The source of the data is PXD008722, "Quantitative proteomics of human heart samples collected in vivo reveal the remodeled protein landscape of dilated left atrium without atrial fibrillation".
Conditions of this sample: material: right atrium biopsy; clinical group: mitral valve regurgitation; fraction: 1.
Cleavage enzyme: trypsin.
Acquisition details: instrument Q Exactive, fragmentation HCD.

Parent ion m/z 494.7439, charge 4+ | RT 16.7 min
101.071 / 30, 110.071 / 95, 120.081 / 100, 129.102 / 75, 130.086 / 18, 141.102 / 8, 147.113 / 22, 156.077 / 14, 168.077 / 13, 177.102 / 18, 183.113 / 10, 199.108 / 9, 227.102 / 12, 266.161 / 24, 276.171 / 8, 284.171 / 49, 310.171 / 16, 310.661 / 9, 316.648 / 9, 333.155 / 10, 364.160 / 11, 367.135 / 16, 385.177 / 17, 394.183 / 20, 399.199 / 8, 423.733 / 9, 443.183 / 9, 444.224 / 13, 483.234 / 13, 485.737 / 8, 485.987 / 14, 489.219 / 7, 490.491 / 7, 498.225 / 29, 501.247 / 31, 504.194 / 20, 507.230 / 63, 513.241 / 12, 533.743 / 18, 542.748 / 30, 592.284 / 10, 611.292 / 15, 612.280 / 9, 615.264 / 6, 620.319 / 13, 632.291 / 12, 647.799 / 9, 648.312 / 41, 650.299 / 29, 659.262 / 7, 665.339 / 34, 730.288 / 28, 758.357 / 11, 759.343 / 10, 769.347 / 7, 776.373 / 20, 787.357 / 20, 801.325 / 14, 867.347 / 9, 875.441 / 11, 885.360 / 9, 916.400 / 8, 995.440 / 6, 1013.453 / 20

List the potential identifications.
QGFKGFQVAPEHHNDHK
Probability: 0.99

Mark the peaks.
120.081,imm. F
110.071,imm. H
129.102,y1-H2O
507.230,y8^2
284.171,y2
648.312,b6-NH3
665.339,b6
501.247,b5-NH3
101.071,a1
542.748,y9^2
650.299,y5
498.225,y8-H2O^2
730.288,int PEHHND
266.161,y2-H2O
147.113,y1
504.194,int HHND
776.373,b7-NH3
787.357,y6
394.183,y6^2
1013.453,y8
130.086,y1-NH3
533.743,y9-H2O^2
385.177,y6-H2O^2
367.135,int HND
444.224,b4-NH3
168.077,b2-H2O
513.241,y4
632.291,y5-H2O
227.102,int PE
364.160,int PEH
758.357,y13^2
875.441,b8-NH3
333.155,b3
592.284,y10^2
199.108,int PE-CO
647.799,y11-NH3^2
316.648,y5-H2O^2
276.171,int FK
399.199,y3
916.400,y7
490.491,precursor-NH3^4
769.347,y6-H2O
995.440,y8-H2O
615.264,int PEHHN

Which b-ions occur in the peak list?
b3 and b6.

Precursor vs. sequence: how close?
The calculated m/z comes out at 494.7435, for an error of +0.8 ppm.

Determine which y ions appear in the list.
y1, y2, y3, y4, y5, y6, y7, y8, y9, y10 and y13.

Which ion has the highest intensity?
Assignment for m/z 120.081: imm. F, i.e. the immonium ion of phenylalanine.